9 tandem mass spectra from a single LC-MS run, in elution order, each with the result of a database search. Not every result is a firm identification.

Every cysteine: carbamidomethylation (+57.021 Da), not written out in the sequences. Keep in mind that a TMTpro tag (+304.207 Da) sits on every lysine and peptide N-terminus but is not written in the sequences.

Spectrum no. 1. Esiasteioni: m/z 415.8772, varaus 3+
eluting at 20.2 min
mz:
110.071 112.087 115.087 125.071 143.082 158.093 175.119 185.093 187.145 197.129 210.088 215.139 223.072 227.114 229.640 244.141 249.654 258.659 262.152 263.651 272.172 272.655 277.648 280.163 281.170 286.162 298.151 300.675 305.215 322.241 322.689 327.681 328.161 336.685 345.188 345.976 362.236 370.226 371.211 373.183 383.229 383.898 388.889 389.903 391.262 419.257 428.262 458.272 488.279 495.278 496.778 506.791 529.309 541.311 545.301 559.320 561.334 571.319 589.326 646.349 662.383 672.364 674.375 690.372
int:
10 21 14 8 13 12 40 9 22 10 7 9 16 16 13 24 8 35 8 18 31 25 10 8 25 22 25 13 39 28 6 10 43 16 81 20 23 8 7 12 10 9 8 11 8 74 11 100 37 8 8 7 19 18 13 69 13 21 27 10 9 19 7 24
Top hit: NT(ph)SSISPR
Probability correct: 0.45
Also possible: NTSSIS(ph)PR - 0.25; NTS(ph)SISPR - 0.20
Marked peaks for the leading candidate: 175.119: y1; 272.172: y2; 559.320: y5; 280.163: y5++; 646.349: y6; 419.257: b1; 158.093: y1-NH3; 541.311: y5-H2O; 589.326: b3-H3PO4; 391.262: a1; 112.087: imm. R-NH3; 305.215: whole tag

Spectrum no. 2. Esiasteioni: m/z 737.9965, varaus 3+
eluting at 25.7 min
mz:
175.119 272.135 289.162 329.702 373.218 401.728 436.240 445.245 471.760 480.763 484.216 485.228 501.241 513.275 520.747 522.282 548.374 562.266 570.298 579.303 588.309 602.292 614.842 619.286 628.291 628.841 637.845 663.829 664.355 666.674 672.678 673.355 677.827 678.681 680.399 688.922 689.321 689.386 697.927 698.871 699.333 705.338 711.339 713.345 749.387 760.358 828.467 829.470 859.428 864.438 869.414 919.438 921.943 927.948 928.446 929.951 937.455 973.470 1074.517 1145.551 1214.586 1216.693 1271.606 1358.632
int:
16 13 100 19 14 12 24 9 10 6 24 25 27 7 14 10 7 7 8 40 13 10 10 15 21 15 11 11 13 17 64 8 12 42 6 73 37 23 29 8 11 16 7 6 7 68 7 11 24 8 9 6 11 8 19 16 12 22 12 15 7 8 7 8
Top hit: RQS(ph)SGS(ph)ATNVASTPDNR
Probability correct: 0.95
Also possible: nothing close
Modifications: phosphorylation on S3 and phosphorylation on S6
Molecular formula: C75[13C]7H141N27[15N]2O38P2
Marked peaks: 175.119: y1; 289.162: y2; 501.241: y4; 602.292: y5; 689.321: y6; 760.358: y7; 859.428: y8; 973.470: y9; 1074.517: y10; 1145.551: y11; 272.135: y2-NH3; 484.216: y4-NH3; 1214.586: y12-H3PO4; 1271.606: y13-H3PO4; 1358.632: y14-H3PO4; 329.702: b3-H3PO4++; 373.218: b4-H3PO4++; 401.728: b5-H3PO4++; 485.228: b6-H3PO4++; 520.747: b7-H3PO4++; 628.291: b9-H3PO4++; 677.827: b10-H3PO4++; 713.345: b11-H3PO4++; 705.338: p-H3PO4+++

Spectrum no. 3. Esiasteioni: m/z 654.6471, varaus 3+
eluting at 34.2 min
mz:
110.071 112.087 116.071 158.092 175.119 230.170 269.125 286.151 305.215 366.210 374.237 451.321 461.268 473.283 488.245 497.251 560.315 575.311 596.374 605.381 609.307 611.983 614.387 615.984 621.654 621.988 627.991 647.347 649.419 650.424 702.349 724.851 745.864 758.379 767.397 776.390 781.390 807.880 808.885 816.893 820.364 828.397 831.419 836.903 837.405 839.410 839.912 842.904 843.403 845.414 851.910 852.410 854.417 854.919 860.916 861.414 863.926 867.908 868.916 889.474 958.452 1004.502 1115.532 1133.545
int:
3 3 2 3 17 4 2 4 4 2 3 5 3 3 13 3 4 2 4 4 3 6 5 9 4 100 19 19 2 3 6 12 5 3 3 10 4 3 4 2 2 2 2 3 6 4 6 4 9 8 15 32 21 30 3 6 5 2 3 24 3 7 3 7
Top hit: S(ph)SGGREDLESSGLQR
Probability correct: 0.95
Also possible: nothing close
Modifications: phosphorylation on S1
Molecular formula: C69[13C]7H130N23[15N]2O33P
Marked peaks: 175.119: y1; 473.283: y4; 560.315: y5; 647.347: y6; 776.390: y7; 889.474: y8; 1004.502: y9; 1133.545: y10; 702.349: y13++; 745.864: y14++; 158.092: y1-NH3; 286.151: y2-NH3; 758.379: y7-H2O; 1115.532: y10-H2O; 461.268: b2-H3PO4; 575.311: b4-H3PO4; 366.210: b5-H3PO4++; 488.245: b7-H3PO4++; 609.307: b9-H3PO4++; 724.851: b12-H3PO4++; 781.390: b13-H3PO4++; 621.988: p-H3PO4+++; 112.087: imm. R-NH3; 305.215: whole tag

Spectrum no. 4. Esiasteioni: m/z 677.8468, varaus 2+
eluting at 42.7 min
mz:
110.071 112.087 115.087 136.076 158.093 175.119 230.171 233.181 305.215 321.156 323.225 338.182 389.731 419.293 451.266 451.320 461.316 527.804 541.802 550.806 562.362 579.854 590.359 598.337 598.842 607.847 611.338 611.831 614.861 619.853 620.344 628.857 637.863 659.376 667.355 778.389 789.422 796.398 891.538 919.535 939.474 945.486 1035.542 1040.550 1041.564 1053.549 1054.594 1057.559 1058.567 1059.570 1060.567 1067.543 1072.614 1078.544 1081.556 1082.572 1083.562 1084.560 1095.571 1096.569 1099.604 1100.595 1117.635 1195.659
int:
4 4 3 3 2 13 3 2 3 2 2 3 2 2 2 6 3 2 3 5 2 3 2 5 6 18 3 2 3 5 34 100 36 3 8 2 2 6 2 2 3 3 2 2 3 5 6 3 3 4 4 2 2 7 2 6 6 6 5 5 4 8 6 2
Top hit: RES(ph)FLYR
Probability correct: 0.99
Also possible: nothing close
Modifications: phosphorylation on S3
Molecular formula: C52[13C]7H93N14[15N]2O18P
Marked peaks: 175.119: y1; 338.182: y2; 451.266: y3; 598.337: y4; 461.316: b1; 590.359: b2; 158.093: y1-NH3; 321.156: y2-NH3; 667.355: y5-H3PO4; 796.398: y6-H3PO4; 659.376: b3-H3PO4; 919.535: b5-H3PO4; 541.802: b6-H3PO4++; 562.362: a2; 628.857: p-H3PO4++; 112.087: imm. R-NH3; 136.076: imm. Y; 305.215: whole tag

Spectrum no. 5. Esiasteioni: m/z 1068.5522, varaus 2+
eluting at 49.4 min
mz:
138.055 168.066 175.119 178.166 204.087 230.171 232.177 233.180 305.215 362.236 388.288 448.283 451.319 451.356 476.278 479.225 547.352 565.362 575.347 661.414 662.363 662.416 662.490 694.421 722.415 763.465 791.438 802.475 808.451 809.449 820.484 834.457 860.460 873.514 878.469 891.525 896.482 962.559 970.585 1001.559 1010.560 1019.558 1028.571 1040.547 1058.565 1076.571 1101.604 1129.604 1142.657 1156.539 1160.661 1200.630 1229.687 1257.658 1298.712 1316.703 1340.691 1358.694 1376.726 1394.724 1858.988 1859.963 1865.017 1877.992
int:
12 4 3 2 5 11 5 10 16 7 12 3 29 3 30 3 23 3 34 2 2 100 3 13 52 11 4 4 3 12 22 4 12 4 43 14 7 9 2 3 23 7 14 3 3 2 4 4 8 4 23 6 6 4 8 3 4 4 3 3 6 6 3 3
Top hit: GNVFSS(ph)PTAAGTPNK
Probability correct: 0.95
Also possible: nothing close
Modifications: phosphorylation on S6
Molecular formula: C78[13C]14H149N20[15N]4O31P
Marked peaks: 451.319: y1; 565.362: y2; 662.416: y3; 763.465: y4; 820.484: y5; 891.525: y6; 962.559: y7; 1160.661: y9; 362.236: b1; 476.278: b2; 575.347: b3; 722.415: b4; 809.449: b5; 802.475: y5-H2O; 873.514: y6-H2O; 1142.657: y9-H2O; 1229.687: y10-H3PO4; 1316.703: y11-H3PO4; 791.438: b5-H2O; 878.469: b6-H3PO4; 1076.571: b8-H3PO4; 1156.539: b8-H2O; 448.283: a2; 547.352: a3; 694.421: a4; 1019.558: p-H3PO4++; 305.215: whole tag

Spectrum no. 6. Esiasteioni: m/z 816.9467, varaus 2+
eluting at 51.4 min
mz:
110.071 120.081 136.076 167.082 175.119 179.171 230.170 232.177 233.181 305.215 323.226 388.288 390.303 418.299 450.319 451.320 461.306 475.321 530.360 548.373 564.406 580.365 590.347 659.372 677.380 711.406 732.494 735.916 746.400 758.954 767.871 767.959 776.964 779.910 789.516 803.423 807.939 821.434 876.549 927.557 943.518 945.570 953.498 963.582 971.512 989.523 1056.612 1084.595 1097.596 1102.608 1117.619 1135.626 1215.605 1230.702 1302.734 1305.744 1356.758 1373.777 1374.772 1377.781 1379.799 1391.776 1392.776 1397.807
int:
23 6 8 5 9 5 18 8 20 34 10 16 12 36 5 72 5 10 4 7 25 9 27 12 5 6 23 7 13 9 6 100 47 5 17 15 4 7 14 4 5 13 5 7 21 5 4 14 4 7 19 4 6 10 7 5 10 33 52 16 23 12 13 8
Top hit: LGDS(ph)SGPALK
Probability correct: 0.55
Also possible: LGDSS(ph)GPALK - 0.40
Marked peaks for the leading candidate: 451.320: y1; 564.406: y2; 732.494: y4; 789.516: y5; 876.549: y6; 1215.605: y9; 418.299: b1; 475.321: b2; 590.347: b3; 945.570: y7-H3PO4; 1117.619: y9-H3PO4; 659.372: b4-H3PO4; 746.400: b5-H3PO4; 803.423: b6-H3PO4; 971.512: b8-H3PO4; 1084.595: b9-H3PO4; 390.303: a1; 767.959: p-H3PO4++; 807.939: p-H2O++; 305.215: whole tag

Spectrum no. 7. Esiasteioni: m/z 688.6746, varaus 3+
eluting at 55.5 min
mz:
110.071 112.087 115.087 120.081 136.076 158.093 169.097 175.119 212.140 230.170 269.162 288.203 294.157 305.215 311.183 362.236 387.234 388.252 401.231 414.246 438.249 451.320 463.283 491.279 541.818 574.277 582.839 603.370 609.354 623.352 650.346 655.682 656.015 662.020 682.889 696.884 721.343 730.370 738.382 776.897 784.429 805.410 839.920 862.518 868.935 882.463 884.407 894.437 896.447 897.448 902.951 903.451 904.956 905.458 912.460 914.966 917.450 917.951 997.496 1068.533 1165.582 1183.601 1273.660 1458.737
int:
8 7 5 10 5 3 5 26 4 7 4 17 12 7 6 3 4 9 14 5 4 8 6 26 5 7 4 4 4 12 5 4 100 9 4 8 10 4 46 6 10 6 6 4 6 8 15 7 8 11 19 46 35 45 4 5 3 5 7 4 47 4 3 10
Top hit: GEPGRPALYFCGS(ph)IR
Probability correct: 0.99
Also possible: nothing close
Modifications: phosphorylation on S13
Molecular formula: C82[13C]7H140N23[15N]2O27PS
Marked peaks: 175.119: y1; 288.203: y2; 362.236: b1; 491.279: b2; 401.231: b5++; 541.818: b8++; 623.352: b9++; 696.884: b10++; 776.897: b11++; 805.410: b12++; 158.093: y1-NH3; 414.246: y4-H3PO4; 574.277: y5-H3PO4; 721.343: y6-H3PO4; 884.407: y7-H3PO4; 997.496: y8-H3PO4; 1068.533: y9-H3PO4; 1165.582: y10-H3PO4; 738.382: y13-H3PO4++; 784.429: b5-NH3; 839.920: b13-H3PO4++; 463.283: a2; 656.015: p-H3PO4+++; 169.097: internal-PA; 311.183: internal-PGR; 112.087: imm. R-NH3; 120.081: imm. F; 136.076: imm. Y; 305.215: whole tag

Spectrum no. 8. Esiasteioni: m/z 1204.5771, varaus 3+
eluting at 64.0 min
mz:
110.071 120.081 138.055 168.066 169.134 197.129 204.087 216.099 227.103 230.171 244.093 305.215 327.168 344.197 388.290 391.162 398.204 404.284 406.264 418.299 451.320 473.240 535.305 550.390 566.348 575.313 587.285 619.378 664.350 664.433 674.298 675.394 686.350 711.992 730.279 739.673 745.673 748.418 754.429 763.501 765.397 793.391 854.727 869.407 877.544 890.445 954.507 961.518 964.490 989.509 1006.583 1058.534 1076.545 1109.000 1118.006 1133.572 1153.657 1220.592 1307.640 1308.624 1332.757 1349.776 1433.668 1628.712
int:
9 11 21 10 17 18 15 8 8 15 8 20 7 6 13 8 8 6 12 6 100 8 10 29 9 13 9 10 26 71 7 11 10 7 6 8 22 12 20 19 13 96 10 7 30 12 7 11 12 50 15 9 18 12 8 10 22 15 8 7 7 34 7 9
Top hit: TEEEPVSGSSGS(ph)WDQSSQPVFENVNVK
Probability correct: 0.50
Also possible: TEEEPVSGSSGSWDQS(ph)SQPVFENVNVK - 0.20; TEEEPVSGSSGSWDQSS(ph)QPVFENVNVK - 0.20; TEEEPVSGSS(ph)GSWDQSSQPVFENVNVK - 0.05
Marked peaks for the leading candidate: 451.320: y1; 550.390: y2; 664.433: y3; 763.501: y4; 877.544: y5; 1006.583: y6; 1153.657: y7; 1349.776: y9; 675.394: y9++; 406.264: b1; 535.305: b2; 664.350: b3; 793.391: b4; 890.445: b5; 989.509: b6; 1076.545: b7; 1133.572: b8; 1220.592: b9; 1307.640: b10; 1332.757: y9-NH3; 1058.534: b7-H2O; 1433.668: b12-H3PO4; 765.397: a4; 961.518: a6; 169.134: internal-PV-CO; 197.129: internal-PV; 216.099: internal-QS; 227.103: internal-EP; 244.093: internal-DQ; 344.197: internal-PVF; 391.162: internal-FEN; 473.240: internal-PVFE; 587.285: internal-PVFEN; 686.350: internal-PVFENV; 120.081: imm. F; 305.215: whole tag

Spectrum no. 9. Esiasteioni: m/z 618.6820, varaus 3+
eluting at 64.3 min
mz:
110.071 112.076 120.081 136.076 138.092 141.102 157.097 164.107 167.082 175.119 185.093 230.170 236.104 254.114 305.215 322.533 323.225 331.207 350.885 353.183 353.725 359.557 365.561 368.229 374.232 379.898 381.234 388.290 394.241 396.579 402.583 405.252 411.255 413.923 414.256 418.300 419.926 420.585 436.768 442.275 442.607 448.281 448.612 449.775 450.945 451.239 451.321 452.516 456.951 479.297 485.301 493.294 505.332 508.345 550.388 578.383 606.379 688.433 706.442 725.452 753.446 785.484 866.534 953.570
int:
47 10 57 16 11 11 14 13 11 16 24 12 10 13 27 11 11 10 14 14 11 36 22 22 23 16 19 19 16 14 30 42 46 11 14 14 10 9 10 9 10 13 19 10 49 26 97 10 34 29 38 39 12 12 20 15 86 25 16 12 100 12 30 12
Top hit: STIFISPSS(ph)VK
Probability correct: 0.55
Also possible: STIFISPS(ph)SVK - 0.45
Marked peaks for the leading candidate: 451.321: y1; 550.388: y2; 451.239: y5++; 493.294: b2; 606.379: b3; 753.446: b4; 866.534: b5; 953.570: b6; 706.442: y4-H3PO4; 353.725: y4-H3PO4++; 578.383: a3; 725.452: a4; 120.081: imm. F; 305.215: whole tag

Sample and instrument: Sample origin: Homo sapiens. Conditions of this sample: strain: HEC-50B; material: cells; time: 12 days culture; extract: phosphopeptides (Fe-NTA enrichment); mixed conditions: wild type and MAPK14 knockout, 2D monolayer and 3D spheroid; fraction: 3. Digestion protease: trypsin. Fragmentation was carried out by HCD, with Orbitrap Exploris 480 as the instrument.